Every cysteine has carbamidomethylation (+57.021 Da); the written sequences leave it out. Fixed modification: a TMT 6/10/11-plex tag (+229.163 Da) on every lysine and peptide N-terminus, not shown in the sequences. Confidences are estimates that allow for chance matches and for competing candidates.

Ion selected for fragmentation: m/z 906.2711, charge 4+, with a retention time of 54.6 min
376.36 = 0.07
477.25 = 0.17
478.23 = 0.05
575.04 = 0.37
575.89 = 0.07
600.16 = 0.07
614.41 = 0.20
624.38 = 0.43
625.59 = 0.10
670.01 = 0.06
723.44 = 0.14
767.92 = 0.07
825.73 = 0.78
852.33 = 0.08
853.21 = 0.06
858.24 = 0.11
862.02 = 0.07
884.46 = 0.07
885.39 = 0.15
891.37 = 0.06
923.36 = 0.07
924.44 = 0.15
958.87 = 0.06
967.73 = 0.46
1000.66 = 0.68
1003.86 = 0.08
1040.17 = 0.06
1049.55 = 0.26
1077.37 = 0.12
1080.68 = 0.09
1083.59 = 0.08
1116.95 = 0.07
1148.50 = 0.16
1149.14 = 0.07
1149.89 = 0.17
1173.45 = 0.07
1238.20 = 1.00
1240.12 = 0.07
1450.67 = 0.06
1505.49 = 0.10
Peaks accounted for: 376.36 -> y1 | 477.25 -> y2 | 624.38 -> y3 | 723.44 -> y4 | 852.33 -> y5 | 923.36 -> y6 | 1148.50 -> y8 | 575.04 -> y8++ | 1149.14 -> y16++ | 1505.49 -> y23++ | 614.41 -> b9++ | 1116.95 -> b16++ | 1173.45 -> b17++ | 1238.20 -> b18++ | 825.73 -> b18+++ | 858.24 -> b19+++ | 924.44 -> b21+++ | 1450.67 -> b22++ | 1000.66 -> b23+++ | 1049.55 -> b24+++ | 1003.86 -> b14++ or y23+++ | 478.23 -> y2 13C
Top candidate: LRNGPMN[+0.9840]VDVLKPLPQLEPQAEVFTK
ID confidence: low, 60%
Alternative assignments: LRN[+0.9840]GPMNVDVLKPLPQLEPQAEVFTK, very low, 25%
Same sequence; the site is what is uncertain.
From protein: Golgin subfamily A member 4 (GOLGA4, Q13439); Species: Homo sapiens

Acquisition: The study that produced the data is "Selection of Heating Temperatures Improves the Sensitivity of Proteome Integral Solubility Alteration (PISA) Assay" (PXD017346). The sample originates from Homo sapiens. Conditions of this sample: material: cell line lysate. The protease used was trypsin. Run on Orbitrap Fusion, fragmented with CID. Fragment tolerance: 0.5 m/z.